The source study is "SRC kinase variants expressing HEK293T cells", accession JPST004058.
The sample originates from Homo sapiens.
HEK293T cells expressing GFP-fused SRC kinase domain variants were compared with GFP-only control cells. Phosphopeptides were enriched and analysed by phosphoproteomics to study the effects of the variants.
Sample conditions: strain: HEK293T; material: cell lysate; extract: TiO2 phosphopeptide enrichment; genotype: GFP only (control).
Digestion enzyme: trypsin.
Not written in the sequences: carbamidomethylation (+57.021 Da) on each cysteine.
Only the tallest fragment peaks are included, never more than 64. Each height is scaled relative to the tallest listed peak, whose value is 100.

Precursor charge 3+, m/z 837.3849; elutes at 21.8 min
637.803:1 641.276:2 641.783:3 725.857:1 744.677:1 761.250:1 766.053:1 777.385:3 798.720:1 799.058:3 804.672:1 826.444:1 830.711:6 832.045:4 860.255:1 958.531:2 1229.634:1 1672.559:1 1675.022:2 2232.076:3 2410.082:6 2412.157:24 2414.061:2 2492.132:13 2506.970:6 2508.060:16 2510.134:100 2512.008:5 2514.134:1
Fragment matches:
958.531: y9
2232.076: y21
860.255: b7
2510.134: precursor
Suggested sequence: T(ph)PDGNKS(ph)PAPKPSDLRPGDVSSK (45%); TPDGNKS(ph)PAPKPS(ph)DLRPGDVSSK (5%); T(ph)PDGNKSPAPKPS(ph)DLRPGDVSSK (5%); something else (45%)
Localization is not certain.
Measured neutral mass: 2509.133 Da